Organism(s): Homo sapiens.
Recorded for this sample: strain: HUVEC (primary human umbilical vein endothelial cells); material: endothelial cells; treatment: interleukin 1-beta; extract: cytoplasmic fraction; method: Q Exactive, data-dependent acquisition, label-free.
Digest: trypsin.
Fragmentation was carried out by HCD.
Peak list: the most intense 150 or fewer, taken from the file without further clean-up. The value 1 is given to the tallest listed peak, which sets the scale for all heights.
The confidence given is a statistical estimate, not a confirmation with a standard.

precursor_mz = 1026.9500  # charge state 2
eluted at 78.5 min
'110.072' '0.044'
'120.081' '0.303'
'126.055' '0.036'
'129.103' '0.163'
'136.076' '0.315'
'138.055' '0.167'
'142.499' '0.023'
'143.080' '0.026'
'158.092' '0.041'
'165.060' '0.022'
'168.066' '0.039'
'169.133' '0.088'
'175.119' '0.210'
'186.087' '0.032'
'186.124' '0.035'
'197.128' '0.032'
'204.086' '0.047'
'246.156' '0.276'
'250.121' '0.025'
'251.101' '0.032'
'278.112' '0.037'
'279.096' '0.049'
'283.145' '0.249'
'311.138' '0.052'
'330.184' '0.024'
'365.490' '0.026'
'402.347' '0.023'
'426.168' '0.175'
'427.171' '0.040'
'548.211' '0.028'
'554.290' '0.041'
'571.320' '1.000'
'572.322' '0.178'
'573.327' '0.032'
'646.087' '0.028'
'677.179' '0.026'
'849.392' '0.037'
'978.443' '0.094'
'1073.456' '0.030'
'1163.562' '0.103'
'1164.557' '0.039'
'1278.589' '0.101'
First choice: FYDANYDGKEYDPVEAR via the M+1 peak
Probability: 75%
Next best: FYDAN[Deamidated]YDGKEYDPVEAR - 15%
Protein match: Microtubule-associated protein RP/EB family member 2 (MAPRE2, Q15555)
Species: Homo sapiens
Peaks accounted for, assuming the first: 175.119 = y1; 246.156 = y2; 571.320 = y5; 849.392 = y7; 978.443 = y8; 1163.562 = y10; 1278.589 = y11; 311.138 = b2; 426.168 = b3; 158.092 = y1-17; 554.290 = y5-17; 283.145 = a2; 169.133 = int. PV-28; 186.087 = int. AN; 186.124 = int. GK; 197.128 = int. PV; 251.101 = int. YD-28; 278.112 = int. NY; 279.096 = int. YD; 120.081 = immonium F; 136.076 = immonium Y; 427.171 = b3 M+1; 572.322 = y5 M+1; 573.327 = y5 M+2; 1164.557 = y10 M+1